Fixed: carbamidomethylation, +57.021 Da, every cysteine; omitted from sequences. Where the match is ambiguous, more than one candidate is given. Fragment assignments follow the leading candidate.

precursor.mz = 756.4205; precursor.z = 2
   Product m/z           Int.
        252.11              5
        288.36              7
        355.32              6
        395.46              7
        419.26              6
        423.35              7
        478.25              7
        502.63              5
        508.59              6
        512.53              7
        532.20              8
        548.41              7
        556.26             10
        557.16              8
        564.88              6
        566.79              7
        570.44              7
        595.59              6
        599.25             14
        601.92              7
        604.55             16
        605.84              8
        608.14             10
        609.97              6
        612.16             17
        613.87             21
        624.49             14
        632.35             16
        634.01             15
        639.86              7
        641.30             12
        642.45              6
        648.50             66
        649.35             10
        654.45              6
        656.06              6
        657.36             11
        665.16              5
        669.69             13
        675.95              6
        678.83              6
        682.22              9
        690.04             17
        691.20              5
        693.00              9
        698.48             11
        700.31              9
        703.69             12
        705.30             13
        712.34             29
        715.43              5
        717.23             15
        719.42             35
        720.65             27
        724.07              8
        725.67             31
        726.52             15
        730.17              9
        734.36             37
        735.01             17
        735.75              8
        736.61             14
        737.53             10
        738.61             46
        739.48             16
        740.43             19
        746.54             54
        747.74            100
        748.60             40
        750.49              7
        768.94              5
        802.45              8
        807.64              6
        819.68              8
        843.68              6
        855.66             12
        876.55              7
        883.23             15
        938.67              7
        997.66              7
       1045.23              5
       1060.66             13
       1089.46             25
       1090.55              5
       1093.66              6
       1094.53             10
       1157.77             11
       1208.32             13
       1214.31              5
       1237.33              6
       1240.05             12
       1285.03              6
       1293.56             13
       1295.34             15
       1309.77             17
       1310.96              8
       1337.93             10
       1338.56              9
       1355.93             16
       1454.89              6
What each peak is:
288.36 → y2+ +LR
570.44 → y5+ +PNA
1089.46 → y10+
423.35 → b4+
730.17 → b7+ +IHG
712.34 → b7-H2O+
747.74 → p-H2O++
1090.55 → y10+ isotope
Proposed sequence: ITGEIHGLVPNALR, carrying a sodium ion in place of a proton (+21.982 Da) at an undetermined site
ID confidence: 0.90
From protein: Superoxide dismutase [Cu-Zn] (M408DRAFT_15679, A0A0C3BF15); Protein positions: 39-52; Organism: Serendipita vermifera

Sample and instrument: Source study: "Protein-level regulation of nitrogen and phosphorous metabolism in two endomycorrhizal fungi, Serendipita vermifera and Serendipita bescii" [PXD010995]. Organism(s): Serendipita vermifera MAFF 305830. Experimental condition: method: 2D LC-MS/MS, LTQ Orbitrap. Proteins were proteolysed with trypsin. Fragment masses are of low resolution, good to about 0.5 m/z.